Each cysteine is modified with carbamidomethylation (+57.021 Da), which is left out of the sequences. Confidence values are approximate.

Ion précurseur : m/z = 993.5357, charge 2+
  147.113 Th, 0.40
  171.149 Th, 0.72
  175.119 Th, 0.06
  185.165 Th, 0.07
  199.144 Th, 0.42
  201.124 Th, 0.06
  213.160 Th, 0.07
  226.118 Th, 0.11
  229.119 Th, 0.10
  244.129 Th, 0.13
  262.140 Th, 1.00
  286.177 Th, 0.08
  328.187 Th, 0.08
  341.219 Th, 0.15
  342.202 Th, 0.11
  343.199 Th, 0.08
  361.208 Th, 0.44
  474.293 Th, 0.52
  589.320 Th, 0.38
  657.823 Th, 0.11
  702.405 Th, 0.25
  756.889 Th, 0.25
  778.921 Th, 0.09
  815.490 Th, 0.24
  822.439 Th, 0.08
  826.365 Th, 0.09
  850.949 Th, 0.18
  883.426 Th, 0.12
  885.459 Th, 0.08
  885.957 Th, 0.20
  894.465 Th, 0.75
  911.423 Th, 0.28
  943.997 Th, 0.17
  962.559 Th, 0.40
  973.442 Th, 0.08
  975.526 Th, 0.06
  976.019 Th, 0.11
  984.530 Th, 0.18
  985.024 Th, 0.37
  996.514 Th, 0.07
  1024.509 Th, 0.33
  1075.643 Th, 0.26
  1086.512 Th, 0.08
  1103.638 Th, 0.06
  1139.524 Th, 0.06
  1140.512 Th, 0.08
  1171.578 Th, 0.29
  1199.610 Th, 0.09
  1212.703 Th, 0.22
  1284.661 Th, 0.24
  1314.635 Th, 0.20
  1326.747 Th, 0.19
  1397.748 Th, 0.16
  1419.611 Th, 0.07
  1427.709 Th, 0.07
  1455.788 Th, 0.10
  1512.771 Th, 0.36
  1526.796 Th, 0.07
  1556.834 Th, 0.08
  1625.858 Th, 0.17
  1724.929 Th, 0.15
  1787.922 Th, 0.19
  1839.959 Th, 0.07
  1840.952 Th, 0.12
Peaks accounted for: 147.113: y1, 171.149: a2, 185.165: LV-CO internal, 199.144: b2, 201.124: LD-CO internal, 213.160: LV internal, 229.119: LD internal, 244.129: y2-H2O, 262.140: y2, 286.177: b3, 328.187: DLV internal, 342.202: LLD internal, 343.199: b4, 361.208: y3, 474.293: y4, 589.320: y5, 702.405: y6, 756.889: b14++, 778.921: y13++, 815.490: y7, 822.439: y14++, 850.949: y15++, 883.426: a9, 885.459: y16-H2O++, 885.957: y16-NH3++, 894.465: y16++, 911.423: b9, 943.997: y17++, 962.559: y8, 984.530: precursor-H2O++, 985.024: precursor-NH3++, 996.514: a10, 1024.509: b10, 1075.643: y9, 1171.578: b11, 1212.703: y10, 1284.661: b12, 1326.747: y11, 1397.748: b13, 1455.788: y12, 1512.771: b14, 1556.834: y13, 1625.858: b15, 1724.929: b16, 1787.922: y16, 1839.959: b17, 1840.952: b17 iso1
Candidate sequences:
#1 VVSGSTENHLFLLDLVDK, very high, 99%
Calculated monoisotopic mass: 1985.0470 Da
Error: +5.0 ppm
Share of listed intensity explained: 88%
Cleavages seen: 17 of 17
Organism: Photorhabdus laumondii

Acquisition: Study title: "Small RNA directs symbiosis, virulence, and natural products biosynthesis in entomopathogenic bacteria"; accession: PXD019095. Derived from Photorhabdus laumondii. The protein sample was treated with trypsin for digestion. Spectra were acquired on Q Exactive.